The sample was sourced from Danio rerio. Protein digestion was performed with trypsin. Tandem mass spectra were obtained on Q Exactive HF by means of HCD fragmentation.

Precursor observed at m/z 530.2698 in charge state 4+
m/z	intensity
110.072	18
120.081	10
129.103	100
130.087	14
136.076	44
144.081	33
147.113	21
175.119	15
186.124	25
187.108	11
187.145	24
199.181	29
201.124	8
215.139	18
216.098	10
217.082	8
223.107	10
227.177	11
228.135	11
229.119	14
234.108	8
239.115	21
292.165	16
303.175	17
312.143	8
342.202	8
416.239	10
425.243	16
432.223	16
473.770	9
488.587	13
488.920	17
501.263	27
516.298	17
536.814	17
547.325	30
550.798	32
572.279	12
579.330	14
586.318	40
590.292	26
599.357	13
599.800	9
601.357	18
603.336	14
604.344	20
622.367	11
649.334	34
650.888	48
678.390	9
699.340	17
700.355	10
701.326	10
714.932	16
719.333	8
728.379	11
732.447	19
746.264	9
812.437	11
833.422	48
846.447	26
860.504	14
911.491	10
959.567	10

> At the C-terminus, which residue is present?
Arginine, written R.

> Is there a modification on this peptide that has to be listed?
Nope.

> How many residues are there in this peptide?
Residue count: 19.

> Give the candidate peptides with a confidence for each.
  LTVHLGEHNVAVEEGTEQR: firm, 99%

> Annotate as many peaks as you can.
y_1 = 175.119 | y_2 = 303.175 | y_3 = 432.223 | y_5 = 590.292 | y_6 = 719.333 | b_2 = 215.139 | b_9++ = 501.263 | b_10++ = 550.798 | b_11++ = 586.318 | y_5-H2O = 572.279 | y_6-H2O = 701.326 | a_2 = 187.145 | imm H = 110.072